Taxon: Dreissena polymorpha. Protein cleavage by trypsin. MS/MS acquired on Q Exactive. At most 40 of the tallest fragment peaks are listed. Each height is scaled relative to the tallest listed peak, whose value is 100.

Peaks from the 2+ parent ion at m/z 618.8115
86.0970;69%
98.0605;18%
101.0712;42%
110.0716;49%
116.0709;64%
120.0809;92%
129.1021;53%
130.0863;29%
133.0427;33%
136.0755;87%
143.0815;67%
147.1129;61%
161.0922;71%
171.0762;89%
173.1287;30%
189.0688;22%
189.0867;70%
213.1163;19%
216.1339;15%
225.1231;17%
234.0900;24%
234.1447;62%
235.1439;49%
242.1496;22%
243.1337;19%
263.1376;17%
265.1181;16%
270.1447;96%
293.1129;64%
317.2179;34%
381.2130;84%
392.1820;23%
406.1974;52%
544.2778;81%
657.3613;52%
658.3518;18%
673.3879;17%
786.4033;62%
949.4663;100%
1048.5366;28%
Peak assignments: 147.11 -> y1 +K, 234.14 -> y2 +S, 381.21 -> y3 +F, 544.28 -> y4 +Y, 657.36 -> y5 +I, 786.40 -> y6 +E, 949.47 -> y7 +Y, 1048.54 -> y8 +V, 189.09 -> b2 +ST, 129.10 -> y1-H2O, 130.09 -> y1-NH3, 216.13 -> y2-H2O, 171.08 -> b2-H2O, 270.14 -> b3-H2O, 161.09 -> a2, 225.12 -> internal-EI-H2O, 235.14 -> internal-VY-CO, 243.13 -> internal-EI, 263.14 -> internal-VY, 265.12 -> internal-YE-CO, 293.11 -> internal-YE, 392.18 -> internal-VYE, 406.20 -> internal-YEI, 86.10 -> imm(L/I), 120.08 -> imm(F), 136.08 -> imm(Y)
Ranking:
1. STVYEIYFSK (99%)
Calculated monoisotopic mass: 1235.6074 Da; Mass error: +0.8 ppm; Explained intensity: 76%; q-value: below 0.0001; Organism: Dreissena polymorpha; Observed mass: 1235.608 Da